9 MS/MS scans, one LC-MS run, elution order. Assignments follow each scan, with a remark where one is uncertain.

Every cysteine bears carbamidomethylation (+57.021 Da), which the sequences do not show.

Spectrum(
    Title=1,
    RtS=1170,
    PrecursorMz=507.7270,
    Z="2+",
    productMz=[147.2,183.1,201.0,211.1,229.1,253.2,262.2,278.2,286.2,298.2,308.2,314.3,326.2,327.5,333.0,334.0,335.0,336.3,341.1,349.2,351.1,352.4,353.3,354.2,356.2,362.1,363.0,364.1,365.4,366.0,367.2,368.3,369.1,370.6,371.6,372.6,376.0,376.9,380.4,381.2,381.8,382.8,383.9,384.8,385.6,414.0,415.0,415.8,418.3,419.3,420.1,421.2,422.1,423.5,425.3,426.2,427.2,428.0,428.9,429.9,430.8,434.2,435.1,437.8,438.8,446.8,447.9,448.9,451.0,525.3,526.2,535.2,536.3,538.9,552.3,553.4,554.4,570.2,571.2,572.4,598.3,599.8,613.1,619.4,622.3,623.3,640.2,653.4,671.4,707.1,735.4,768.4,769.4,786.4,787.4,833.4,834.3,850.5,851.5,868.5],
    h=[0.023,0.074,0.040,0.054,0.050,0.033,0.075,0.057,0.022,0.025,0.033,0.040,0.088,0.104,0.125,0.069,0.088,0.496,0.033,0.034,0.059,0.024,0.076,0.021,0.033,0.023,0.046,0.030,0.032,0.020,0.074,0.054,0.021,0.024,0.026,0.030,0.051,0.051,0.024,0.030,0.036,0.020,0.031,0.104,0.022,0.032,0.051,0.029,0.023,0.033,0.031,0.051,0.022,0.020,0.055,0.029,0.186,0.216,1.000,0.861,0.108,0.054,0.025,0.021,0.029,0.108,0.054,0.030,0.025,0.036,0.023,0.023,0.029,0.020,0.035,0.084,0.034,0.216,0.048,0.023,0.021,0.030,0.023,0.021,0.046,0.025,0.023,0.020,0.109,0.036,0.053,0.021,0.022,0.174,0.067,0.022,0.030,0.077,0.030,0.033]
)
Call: EVDTGNHDK
Match confidence: likely, 65%
Fragment matches:
m/z 147.2: y1
m/z 211.1: b2-H2O
m/z 229.1: b2
m/z 262.2: y2
m/z 326.2: b3-H2O
m/z 336.3: y6++
m/z 384.8: y7-H2O++
m/z 427.2: b4-H2O
m/z 553.4: y5-NH3
m/z 554.4: y5-NH3 isotope
m/z 570.2: y5
m/z 571.2: y5 isotope
m/z 598.3: b6-H2O
m/z 653.4: y6-H2O
m/z 671.4: y6
m/z 735.4: b7-H2O
m/z 786.4: y7
m/z 787.4: y7 isotope

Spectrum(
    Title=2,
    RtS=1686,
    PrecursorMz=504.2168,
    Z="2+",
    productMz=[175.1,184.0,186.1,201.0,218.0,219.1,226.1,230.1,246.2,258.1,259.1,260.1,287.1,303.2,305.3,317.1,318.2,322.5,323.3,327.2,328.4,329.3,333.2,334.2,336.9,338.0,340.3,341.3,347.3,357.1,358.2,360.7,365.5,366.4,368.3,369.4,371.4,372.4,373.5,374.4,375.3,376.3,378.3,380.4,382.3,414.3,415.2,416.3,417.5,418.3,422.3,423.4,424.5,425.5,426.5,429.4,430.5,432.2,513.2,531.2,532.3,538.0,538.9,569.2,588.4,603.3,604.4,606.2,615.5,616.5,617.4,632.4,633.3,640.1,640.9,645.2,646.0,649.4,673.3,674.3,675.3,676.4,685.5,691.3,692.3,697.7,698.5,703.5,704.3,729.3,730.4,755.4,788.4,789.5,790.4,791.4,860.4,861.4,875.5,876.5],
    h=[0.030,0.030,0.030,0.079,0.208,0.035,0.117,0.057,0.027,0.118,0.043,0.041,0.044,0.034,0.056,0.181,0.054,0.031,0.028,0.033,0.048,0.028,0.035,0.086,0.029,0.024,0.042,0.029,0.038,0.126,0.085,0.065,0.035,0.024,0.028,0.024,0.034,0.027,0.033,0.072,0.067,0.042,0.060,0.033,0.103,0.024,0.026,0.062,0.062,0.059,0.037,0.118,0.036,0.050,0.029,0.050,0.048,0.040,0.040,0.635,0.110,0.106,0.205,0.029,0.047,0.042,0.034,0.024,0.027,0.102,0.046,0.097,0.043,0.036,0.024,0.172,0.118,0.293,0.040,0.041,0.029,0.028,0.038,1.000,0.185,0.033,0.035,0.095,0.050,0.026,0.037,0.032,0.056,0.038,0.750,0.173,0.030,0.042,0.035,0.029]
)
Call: GCVCPEGTK
Match confidence: likely, 80%
Fragment matches:
m/z 218.0: b2
m/z 230.1: y2-H2O
m/z 287.1: y3-H2O
m/z 317.1: b3
m/z 513.2: y5-H2O
m/z 531.2: y5
m/z 532.3: y5 isotope
m/z 674.3: y6-NH3
m/z 691.3: y6
m/z 692.3: y6 isotope
m/z 790.4: y7
m/z 791.4: y7 isotope

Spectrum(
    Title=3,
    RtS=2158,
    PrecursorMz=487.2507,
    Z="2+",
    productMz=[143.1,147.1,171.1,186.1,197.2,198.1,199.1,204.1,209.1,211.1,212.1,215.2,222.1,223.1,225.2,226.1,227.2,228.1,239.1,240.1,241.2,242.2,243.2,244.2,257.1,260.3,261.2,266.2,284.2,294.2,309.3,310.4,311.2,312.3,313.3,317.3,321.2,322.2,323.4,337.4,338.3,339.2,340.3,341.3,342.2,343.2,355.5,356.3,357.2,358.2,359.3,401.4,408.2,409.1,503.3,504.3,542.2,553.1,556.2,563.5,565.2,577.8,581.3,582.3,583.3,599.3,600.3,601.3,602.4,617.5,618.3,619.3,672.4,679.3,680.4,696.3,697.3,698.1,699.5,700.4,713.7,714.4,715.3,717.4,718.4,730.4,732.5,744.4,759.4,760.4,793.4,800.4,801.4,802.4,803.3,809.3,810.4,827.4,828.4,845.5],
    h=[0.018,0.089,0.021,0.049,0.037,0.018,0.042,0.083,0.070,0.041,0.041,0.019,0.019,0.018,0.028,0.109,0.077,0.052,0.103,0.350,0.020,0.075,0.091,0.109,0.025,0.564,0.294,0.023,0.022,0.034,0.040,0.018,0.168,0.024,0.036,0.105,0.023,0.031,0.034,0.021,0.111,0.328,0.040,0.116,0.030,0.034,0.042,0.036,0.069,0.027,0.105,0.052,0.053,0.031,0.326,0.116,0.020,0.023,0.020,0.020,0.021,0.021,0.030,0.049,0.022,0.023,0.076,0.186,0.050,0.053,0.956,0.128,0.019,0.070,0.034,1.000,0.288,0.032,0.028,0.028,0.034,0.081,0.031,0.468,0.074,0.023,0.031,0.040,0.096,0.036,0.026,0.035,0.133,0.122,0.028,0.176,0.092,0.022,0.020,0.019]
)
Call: QQVDQDLK
Match confidence: near certain, 98%
Cleavages seen: 6 of 7
From protein: Chemotaxis protein MotB (B9G79_03135, A0A1Z3N583)
Order not shown by the fragments: none
Fragment matches:
m/z 147.1: y1
m/z 239.1: b2-H2O
m/z 240.1: b2-NH3
m/z 242.2: y2-H2O
m/z 243.2: y2-NH3 or y4-H2O++
m/z 257.1: b2
m/z 260.3: y2
m/z 338.3: b3-H2O
m/z 339.2: b3-NH3
m/z 357.2: y3-H2O
m/z 359.3: y6++
m/z 503.3: y4
m/z 504.3: y4 isotope
m/z 581.3: b5-H2O
m/z 582.3: b5-NH3
m/z 583.3: b5-NH3 isotope
m/z 599.3: b5
m/z 600.3: y5-H2O
m/z 601.3: y5-NH3
m/z 602.4: y5-NH3 isotope
m/z 618.3: y5
m/z 619.3: y5 isotope
m/z 696.3: b6-H2O
m/z 699.5: y6-H2O
m/z 714.4: b6
m/z 715.3: b6 isotope
m/z 717.4: y6
m/z 718.4: y6 isotope
m/z 809.3: b7-H2O

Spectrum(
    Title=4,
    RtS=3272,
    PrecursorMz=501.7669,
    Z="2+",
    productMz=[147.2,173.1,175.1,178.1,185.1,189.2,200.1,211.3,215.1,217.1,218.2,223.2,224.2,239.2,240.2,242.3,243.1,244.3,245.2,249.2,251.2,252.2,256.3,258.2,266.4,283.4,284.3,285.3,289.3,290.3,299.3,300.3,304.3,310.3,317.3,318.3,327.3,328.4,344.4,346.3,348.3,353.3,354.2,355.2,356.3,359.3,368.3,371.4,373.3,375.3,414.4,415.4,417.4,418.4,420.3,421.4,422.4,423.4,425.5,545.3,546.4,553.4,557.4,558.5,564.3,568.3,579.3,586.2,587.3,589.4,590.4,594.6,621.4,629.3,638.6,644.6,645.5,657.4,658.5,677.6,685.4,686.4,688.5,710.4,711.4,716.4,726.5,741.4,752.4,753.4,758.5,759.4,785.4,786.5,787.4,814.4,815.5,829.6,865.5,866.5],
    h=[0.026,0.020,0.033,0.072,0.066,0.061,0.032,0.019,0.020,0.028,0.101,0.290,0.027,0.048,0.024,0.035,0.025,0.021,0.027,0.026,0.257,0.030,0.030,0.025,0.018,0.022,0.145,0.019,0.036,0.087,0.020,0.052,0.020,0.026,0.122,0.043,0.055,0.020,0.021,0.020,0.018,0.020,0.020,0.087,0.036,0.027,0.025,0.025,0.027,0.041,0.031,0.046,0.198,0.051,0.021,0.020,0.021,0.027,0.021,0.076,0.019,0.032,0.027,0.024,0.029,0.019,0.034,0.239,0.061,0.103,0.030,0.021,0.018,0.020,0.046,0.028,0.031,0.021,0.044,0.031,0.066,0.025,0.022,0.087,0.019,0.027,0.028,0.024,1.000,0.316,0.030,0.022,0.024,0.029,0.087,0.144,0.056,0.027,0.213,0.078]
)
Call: not identified

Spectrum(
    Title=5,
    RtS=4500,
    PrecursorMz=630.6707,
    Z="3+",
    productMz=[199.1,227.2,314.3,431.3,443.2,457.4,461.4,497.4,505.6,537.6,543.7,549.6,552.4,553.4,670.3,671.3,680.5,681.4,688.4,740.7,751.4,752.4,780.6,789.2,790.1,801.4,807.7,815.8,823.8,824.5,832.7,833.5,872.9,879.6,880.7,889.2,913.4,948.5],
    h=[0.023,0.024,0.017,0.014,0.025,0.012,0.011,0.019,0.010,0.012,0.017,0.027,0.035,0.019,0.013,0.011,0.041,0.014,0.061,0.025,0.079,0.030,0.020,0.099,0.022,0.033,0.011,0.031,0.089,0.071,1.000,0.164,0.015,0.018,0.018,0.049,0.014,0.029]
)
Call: none found

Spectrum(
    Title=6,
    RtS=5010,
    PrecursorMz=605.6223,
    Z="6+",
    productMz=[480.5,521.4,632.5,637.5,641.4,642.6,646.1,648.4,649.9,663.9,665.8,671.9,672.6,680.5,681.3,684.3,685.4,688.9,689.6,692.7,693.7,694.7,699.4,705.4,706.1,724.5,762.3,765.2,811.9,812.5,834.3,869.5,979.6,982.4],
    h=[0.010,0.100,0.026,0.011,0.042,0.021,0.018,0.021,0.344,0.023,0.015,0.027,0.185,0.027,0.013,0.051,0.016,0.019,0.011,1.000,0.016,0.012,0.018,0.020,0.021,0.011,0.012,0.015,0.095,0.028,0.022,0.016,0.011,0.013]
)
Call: no peptide assigned

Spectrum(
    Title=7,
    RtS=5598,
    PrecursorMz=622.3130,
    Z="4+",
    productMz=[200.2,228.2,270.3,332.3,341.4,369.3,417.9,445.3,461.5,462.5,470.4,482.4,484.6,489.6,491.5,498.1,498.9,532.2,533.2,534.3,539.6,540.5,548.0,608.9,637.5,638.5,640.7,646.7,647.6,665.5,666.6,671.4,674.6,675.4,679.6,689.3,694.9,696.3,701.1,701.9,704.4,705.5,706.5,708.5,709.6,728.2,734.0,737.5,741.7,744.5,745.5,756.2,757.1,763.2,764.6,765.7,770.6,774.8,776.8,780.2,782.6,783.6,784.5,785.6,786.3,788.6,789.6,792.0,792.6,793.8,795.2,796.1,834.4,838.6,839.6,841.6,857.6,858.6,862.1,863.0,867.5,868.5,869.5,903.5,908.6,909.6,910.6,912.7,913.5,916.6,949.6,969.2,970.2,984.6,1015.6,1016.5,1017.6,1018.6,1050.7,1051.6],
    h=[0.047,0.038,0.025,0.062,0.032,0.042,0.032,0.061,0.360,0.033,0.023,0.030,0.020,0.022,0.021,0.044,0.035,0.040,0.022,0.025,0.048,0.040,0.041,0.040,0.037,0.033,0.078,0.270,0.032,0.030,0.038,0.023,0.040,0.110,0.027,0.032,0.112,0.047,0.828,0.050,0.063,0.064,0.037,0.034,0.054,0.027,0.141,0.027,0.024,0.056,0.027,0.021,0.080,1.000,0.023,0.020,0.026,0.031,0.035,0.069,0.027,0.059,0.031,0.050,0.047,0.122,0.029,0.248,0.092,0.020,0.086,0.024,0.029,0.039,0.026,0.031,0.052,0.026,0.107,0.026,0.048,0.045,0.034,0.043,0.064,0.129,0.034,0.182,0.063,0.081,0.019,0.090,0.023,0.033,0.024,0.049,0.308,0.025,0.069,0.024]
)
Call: unidentified

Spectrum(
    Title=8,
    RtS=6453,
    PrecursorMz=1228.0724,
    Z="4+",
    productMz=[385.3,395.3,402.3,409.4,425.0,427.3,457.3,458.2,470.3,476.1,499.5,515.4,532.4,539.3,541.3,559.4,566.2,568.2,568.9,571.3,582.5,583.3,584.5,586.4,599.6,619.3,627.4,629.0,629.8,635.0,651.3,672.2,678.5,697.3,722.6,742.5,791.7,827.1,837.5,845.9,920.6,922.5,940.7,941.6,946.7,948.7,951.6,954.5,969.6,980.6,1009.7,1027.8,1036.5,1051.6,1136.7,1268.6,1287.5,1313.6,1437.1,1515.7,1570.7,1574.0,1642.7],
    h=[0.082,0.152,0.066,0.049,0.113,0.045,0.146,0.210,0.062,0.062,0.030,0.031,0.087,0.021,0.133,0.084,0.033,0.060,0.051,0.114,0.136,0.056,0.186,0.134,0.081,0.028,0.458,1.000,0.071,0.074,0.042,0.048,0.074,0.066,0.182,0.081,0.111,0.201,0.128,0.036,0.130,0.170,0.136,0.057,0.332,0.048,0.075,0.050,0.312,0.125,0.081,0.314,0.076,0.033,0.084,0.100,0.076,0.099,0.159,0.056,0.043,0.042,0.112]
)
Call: not identified

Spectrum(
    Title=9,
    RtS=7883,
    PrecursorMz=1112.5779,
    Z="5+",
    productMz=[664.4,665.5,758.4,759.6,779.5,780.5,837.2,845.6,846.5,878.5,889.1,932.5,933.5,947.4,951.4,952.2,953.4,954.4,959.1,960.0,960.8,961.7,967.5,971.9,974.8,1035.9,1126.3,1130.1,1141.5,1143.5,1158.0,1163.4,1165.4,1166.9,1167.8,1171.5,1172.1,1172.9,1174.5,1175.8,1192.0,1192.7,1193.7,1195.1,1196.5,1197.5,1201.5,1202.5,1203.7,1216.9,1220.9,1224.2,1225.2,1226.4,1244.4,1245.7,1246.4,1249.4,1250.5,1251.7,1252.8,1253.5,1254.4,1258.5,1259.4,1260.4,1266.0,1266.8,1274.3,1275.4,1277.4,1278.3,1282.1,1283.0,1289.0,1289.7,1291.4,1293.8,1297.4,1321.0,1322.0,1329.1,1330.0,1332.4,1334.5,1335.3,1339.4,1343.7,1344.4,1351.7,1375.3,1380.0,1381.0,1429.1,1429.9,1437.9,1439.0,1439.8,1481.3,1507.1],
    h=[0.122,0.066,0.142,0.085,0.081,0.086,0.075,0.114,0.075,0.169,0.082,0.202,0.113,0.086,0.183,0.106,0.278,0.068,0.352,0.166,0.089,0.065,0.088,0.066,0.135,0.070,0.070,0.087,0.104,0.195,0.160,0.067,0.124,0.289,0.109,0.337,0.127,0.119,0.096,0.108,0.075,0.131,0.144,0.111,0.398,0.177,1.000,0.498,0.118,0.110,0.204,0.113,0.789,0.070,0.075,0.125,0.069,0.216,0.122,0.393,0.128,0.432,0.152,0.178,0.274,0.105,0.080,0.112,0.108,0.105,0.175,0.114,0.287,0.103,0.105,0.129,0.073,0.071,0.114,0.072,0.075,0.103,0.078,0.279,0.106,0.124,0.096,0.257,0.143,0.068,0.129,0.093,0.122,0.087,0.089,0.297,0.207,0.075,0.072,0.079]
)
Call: unassigned

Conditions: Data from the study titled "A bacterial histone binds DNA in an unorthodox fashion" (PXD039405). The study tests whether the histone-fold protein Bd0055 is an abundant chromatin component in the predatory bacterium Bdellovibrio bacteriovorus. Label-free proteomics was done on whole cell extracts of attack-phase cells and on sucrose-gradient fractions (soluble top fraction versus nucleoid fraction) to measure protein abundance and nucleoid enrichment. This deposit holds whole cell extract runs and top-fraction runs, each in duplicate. Sample conditions: organism: Bdellovibrio bacteriovorus; material: cells; extract: sucrose gradient top fraction (soluble cytosolic proteins); method: LTQ Orbitrap Velos, CID, 120 min stepped gradient. For digestion, trypsin was used. Ion dissociation was performed by CID. Fragments were measured at unit resolution, so match them within 0.5 m/z.